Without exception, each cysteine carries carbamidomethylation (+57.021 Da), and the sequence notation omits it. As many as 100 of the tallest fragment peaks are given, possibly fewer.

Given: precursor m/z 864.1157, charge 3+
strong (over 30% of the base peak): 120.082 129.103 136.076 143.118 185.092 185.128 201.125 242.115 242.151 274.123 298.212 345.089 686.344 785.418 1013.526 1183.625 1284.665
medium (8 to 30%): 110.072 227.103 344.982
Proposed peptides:
* LQVEHPVTECITGLDLVQEMIR[Label:13C(6)15N(4)]: 90%
Molecular formula: C105[13C]6H186N26[15N]4O36S2
Intensity explained: 49%
Backbone bonds with an ion: 8 of 21
Residues whose order the peaks leave open: L1-Q2, V3-I11, G13-L14, D15-L16, Q18-M20
Fragment assignments: {"imm. H": 110.072, "y1": 185.128, "b2": 242.151, "internal CI": 274.123, "y2": 298.212, "y5": 686.344, "y6": 785.418, "y8": 1013.526, "y10": 1183.625, "y11": 1284.665}

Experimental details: Proteolysis was carried out with trypsin. Instrument: Q Exactive; fragmentation: HCD.